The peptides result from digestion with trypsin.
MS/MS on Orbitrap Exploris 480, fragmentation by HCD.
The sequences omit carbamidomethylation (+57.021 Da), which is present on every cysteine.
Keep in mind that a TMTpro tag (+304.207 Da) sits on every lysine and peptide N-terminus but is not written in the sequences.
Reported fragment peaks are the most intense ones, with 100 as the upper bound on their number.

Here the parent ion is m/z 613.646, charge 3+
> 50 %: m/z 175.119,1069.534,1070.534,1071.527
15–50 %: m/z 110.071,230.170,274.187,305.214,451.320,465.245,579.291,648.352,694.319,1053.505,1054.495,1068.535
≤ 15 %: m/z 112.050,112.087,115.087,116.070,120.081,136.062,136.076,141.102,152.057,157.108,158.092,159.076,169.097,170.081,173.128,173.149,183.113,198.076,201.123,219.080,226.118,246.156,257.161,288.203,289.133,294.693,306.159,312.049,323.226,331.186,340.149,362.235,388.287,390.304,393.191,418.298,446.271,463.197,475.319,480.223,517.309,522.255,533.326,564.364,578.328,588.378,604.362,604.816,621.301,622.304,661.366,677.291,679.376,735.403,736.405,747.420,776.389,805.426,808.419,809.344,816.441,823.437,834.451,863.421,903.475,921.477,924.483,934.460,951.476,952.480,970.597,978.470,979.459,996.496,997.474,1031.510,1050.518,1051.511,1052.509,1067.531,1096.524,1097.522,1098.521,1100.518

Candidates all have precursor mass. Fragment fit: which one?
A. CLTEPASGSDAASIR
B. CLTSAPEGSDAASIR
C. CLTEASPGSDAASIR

A; CLTEPASGSDAASIR.

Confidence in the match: 99%
Peak annotations: 175.119 (y1), 305.214 (whole tag), 465.245 (b1), 158.092 (y1-NH3), 288.203 (y2), 863.421 (y9), 578.328 (b2), 808.419 (b4), 517.309 (y5), 934.460 (y10), 776.389 (y8), 1031.510 (y11), 112.087 (immonium R-NH3), 622.304 (y13-H2O^2+), 679.376 (b3), 661.366 (b3-H2O), 157.108 (y1-H2O), 446.271 (y4)